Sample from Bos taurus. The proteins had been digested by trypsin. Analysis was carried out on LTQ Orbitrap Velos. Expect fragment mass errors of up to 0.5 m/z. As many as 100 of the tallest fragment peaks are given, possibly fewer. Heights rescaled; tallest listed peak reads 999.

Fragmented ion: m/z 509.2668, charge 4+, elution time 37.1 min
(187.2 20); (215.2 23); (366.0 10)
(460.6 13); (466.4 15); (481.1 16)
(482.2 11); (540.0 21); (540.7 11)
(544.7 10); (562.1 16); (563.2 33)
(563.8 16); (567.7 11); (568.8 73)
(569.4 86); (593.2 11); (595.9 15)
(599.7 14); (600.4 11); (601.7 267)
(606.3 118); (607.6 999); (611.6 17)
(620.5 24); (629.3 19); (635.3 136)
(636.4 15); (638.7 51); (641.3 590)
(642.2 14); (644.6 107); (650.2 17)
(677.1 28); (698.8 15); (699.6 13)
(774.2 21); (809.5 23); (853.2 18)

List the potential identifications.
ITDSAGHILYSKEDATKGK (very strong, 99%)

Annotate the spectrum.
620.5 (y11^2), 677.1 (y12^2), 774.2 (y14^2), 809.5 (y15^2), 540.0 (y15^3), 569.4 (y16^3), 607.6 (y17^3), 641.3 (y18^3), 215.2 (b2), 601.7 (y17-18^3 or y17-17^3)